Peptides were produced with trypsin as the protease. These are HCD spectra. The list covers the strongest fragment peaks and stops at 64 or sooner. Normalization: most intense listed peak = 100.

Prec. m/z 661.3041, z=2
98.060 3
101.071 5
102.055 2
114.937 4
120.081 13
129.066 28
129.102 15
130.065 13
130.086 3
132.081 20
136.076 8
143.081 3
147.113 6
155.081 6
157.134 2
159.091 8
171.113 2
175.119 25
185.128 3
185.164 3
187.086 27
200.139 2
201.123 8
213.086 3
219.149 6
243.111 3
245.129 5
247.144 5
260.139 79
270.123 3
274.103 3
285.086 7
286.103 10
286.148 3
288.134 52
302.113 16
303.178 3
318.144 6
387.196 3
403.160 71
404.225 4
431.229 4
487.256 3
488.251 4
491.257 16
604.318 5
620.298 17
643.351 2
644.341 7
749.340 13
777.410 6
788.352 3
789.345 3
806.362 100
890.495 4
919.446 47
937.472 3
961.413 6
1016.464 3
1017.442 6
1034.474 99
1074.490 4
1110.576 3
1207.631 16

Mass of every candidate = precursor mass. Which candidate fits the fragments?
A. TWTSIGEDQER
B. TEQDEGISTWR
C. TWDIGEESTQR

C

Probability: 99%
Fragment matches: 175.119 -> y1; 303.178 -> y2; 404.225 -> y3; 491.257 -> y4; 620.298 -> y5; 749.340 -> y6; 806.362 -> y7; 919.446 -> y8; 1034.474 -> y9; 288.134 -> b2; 403.160 -> b3; 286.148 -> y2-NH3; 387.196 -> y3-NH3; 788.352 -> y7-H2O; 1016.464 -> y9-H2O; 1017.442 -> y9-NH3; 270.123 -> b2-H2O; 260.139 -> a2; 171.113 -> IG internal; 302.113 -> WD internal; 101.071 -> immonium Q; 102.055 -> immonium E; 159.091 -> immonium W